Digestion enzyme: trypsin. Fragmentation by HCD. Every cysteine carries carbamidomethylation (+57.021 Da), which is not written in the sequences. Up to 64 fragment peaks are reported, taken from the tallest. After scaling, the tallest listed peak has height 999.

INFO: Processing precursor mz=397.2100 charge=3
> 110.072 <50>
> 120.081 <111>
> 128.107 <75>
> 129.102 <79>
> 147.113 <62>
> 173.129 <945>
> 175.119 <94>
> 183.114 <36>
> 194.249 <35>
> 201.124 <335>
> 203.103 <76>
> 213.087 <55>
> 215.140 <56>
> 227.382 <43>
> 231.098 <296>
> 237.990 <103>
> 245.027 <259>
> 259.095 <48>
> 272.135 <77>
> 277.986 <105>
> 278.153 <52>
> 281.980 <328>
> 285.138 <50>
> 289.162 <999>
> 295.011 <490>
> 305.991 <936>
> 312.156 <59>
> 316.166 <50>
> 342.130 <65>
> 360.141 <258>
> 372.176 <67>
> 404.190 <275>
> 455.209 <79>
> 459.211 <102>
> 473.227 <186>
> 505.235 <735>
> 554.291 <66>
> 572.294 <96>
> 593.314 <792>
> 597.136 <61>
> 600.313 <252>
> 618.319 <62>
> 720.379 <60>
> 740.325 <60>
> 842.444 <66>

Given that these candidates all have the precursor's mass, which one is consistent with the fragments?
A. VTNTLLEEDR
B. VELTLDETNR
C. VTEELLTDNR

It is C, VTEELLTDNR. A count of matched b and y ions gives 2 for A, 2 for B and 8 for C.

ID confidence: highly likely, 90%
Fragment ions:
y1: 175.119
y2: 289.162
y3: 404.190
y4: 505.235
y5: 618.319
b2: 201.124
b4: 459.211
b5: 572.294
y2-17: 272.135
y5-18: 600.313
y7-18: 842.444
b2-18: 183.114
b3-18: 312.156
a2: 173.129
int TE-28: 203.103
int TE-18: 213.087
int LT: 215.140
int TE: 231.098
int EE: 259.095
int TEE-18: 342.130
int TEE: 360.141
int EEL: 372.176
int TEEL: 473.227